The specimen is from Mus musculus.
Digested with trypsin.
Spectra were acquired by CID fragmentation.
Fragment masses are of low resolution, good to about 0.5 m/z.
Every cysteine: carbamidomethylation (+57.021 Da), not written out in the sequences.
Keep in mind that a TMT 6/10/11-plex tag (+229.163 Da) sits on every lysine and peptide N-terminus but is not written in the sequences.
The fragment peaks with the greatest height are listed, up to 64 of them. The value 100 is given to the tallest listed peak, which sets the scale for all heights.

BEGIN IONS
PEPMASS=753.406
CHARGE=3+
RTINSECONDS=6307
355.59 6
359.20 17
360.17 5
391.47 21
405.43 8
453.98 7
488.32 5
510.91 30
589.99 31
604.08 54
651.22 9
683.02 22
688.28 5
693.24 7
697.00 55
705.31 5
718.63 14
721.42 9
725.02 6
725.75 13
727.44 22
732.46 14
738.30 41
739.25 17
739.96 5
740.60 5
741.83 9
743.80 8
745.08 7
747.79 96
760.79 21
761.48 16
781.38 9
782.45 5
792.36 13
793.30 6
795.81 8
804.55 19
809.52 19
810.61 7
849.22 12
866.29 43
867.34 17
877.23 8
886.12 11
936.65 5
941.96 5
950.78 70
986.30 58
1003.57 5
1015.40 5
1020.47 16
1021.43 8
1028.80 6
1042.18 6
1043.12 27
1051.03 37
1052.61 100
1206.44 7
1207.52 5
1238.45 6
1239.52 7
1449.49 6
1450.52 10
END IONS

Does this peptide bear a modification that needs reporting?
None.

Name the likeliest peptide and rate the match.
LRPNVPNWWQSYEALR (confident, 99%)

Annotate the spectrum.
1052.61: y8
747.79: precursor-H2O³⁺
950.78: b13²⁺
986.30: b14²⁺
697.00: b9²⁺
604.08: b8²⁺
866.29: y7
738.30: y6
510.91: b7²⁺
760.79: b10²⁺
809.52: b5
804.55: b11²⁺
867.34: y7 isotope
359.20: y3
739.25: y6 isotope
1020.47: b7
725.75: y11²⁺
792.36: b5-NH3
849.22: y7-NH3
886.12: b12²⁺
651.22: y5
721.42: y6-NH3
781.38: a5
405.43: b5²⁺
1021.43: b7 isotope
810.61: b5 isotope
453.98: b6²⁺
355.59: b4²⁺
1449.49: y11
1238.45: y9
793.30: b5-NH3 isotope
488.32: y4
360.17: y3 isotope
1003.57: b7-NH3

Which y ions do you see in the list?
y3, y4, y5, y6, y7, y8, y9 and y11.

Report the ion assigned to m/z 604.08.
m/z 604.08 represents b8²⁺, namely the first 8 residues (LRPNVPNW), charge 2+.